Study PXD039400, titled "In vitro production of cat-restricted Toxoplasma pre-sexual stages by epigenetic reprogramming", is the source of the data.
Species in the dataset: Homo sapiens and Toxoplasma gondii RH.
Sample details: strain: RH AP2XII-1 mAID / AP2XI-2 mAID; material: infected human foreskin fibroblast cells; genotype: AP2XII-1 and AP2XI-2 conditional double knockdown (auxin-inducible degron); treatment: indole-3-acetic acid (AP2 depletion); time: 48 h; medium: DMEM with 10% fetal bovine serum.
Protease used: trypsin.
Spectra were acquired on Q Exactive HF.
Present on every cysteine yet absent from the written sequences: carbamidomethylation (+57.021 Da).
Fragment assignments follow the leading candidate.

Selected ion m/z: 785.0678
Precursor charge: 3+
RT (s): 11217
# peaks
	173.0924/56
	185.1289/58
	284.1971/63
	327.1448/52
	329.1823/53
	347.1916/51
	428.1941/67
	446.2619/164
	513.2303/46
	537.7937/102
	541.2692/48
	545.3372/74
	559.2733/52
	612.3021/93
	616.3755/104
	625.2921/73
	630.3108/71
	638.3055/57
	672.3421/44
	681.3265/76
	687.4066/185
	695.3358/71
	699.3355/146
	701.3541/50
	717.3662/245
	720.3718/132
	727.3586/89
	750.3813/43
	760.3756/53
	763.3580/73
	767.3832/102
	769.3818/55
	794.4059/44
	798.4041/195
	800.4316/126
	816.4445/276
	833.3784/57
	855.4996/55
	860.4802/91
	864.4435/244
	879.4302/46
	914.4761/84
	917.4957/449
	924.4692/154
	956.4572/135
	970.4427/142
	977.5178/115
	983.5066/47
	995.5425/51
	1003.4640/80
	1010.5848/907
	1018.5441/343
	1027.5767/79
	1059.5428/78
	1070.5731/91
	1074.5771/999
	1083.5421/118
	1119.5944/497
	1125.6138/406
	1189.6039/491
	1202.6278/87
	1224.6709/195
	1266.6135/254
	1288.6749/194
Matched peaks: 1119.5944 -> y11+; 917.4957 -> y9+; 1018.5441 -> y10+; 816.4445 -> y8+; 1266.6135 -> y12+; 798.4041 -> b9-H2O+; 687.4066 -> y7+; 446.2619 -> y4+; 924.4692 -> y19-H2O++; 699.3355 -> b8-H2O+; 956.4572 -> b11-H2O+; 616.3755 -> y6+; 612.3021 -> b7-H2O+; 1202.6278 -> y12-CH4SO+; 545.3372 -> y5+; 630.3108 -> b7+; 173.0924 -> b2+; 769.3818 -> y15++; 329.1823 -> y3-H2O+; 559.2733 -> b6+; 347.1916 -> y3+; 541.2692 -> b6-H2O+
Sequence: TALSDAASVASLM[Oxidation]TTTEAAVVEAK
Match probability: 0.99
Precursor mass error: +3.6 ppm; Share of listed intensity explained: 36%; Source protein: Heat shock protein 60 (BN1205_004250, B9PPQ1); Location: 527-550; Protein's organism: Toxoplasma gondii